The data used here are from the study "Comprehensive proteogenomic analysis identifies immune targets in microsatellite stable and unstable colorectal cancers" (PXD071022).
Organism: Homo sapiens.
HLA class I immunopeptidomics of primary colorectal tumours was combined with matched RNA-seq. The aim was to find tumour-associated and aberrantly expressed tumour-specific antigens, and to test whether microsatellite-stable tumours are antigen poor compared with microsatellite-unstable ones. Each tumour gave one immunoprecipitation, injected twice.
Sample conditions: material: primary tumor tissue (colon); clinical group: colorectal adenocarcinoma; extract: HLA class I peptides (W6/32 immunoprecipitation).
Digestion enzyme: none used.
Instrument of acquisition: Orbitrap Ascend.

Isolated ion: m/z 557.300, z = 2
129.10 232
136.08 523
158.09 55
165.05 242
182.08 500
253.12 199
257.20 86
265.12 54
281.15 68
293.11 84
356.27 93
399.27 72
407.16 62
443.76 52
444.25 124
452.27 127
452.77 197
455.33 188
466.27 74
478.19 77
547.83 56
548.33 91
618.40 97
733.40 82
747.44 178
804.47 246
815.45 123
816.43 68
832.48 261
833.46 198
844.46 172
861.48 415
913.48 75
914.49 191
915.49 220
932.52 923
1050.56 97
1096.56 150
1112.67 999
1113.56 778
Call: KKVVYENAY
How sure: 0.99
Lower-ranked matches: none
Theoretical neutral mass: 1112.5866 Da; Matched intensity: 45%; Cleavages seen: 7 of 8; Protein: Thioredoxin reductase 1, cytoplasmic (TXNRD1, Q16881); Protein positions: 273-281; Precursor neutral mass: 1112.585 Da
Peak identities: b(8) = 932.52, imm Y = 136.08, y(1) = 182.08, b(7) = 861.48, b(8)-17 = 915.49, y(2) = 253.12, b(4) = 455.33, b(6) = 747.44, b(7)-17 = 844.46, b(5) = 618.40, b(3) = 356.27, b(2) = 257.20, internal YE = 293.11, y(4)-18 = 478.19, internal YEN = 407.16, internal YE-28 = 265.12